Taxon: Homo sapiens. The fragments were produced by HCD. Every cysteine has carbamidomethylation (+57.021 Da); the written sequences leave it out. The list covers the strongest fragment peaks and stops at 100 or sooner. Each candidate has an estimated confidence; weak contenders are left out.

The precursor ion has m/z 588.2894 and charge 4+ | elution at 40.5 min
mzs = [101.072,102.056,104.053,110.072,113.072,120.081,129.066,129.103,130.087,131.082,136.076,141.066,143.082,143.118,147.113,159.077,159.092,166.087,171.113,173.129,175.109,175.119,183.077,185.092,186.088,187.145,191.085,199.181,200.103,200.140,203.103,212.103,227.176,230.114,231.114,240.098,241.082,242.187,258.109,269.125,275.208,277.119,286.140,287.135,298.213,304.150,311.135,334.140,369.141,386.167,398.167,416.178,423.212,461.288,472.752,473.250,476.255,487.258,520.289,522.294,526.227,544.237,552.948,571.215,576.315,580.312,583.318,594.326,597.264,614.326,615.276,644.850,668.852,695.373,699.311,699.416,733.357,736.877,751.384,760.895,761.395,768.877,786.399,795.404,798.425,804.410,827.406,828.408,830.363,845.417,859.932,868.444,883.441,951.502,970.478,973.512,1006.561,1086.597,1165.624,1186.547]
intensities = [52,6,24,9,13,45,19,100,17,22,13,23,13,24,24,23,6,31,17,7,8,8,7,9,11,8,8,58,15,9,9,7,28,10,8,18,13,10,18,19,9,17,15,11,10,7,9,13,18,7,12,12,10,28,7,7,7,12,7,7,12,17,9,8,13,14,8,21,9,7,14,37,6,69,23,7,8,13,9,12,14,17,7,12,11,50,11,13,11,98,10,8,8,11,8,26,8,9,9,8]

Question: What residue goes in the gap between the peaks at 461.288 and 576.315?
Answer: Here the gap is 115.027, a match for aspartate (D) with its residue mass of 115.027.

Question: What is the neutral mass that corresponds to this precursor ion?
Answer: Evaluating 4 × (m/z − 1.00728) gives 2349.128 Da.

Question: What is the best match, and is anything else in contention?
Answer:
1. GTQQ[Deamidated]QAQSMTTTIKPGDDWKK (prob. 85%)
2. GTQQQ[Deamidated]AQSMTTTIKPGDDWKK (prob. 10%)
The fragments leave the site open.

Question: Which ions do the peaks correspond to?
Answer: 147.113: y_1, 275.208: y_2, 461.288: y_3, 576.315: y_4, 845.417: y_7, 423.212: y_7(2+), 973.512: y_8, 487.258: y_8(2+), 1086.597: y_9, 594.326: y_10(2+), 644.850: y_11(2+), 695.373: y_12(2+), 760.895: y_13(2+), 804.410: y_14(2+), 868.444: y_15(2+), 159.077: b_2, 287.135: b_3, 416.178: b_4, 544.237: b_5, 615.276: b_6, 830.363: b_8, 129.103: y_1-18, 130.087: y_1-17, 827.406: y_7-18, 795.404: y_14-18(2+), 859.932: y_15-17(2+), 141.066: b_2-18, 269.125: b_3-18, 398.167: b_4-18, 526.227: b_5-18, 597.264: b_6-18, 131.082: a_2, 175.109: TT-28 internal, 185.092: TT-18 internal, 200.103: QA internal, 203.103: TT internal, 212.103: TQ-18 internal, 230.114: TQ internal, 242.187: IK internal, 258.109: QQ[Deamidated] internal, 286.140: TTT-18 internal, 304.150: TTT internal, 386.167: QQ[Deamidated]Q internal, 571.215: PGDDW internal, 699.311: PGDDWK internal, 101.072: Imm-Q, 104.053: Imm-M, 159.092: Imm-W, 761.395: y_13(2+) M+1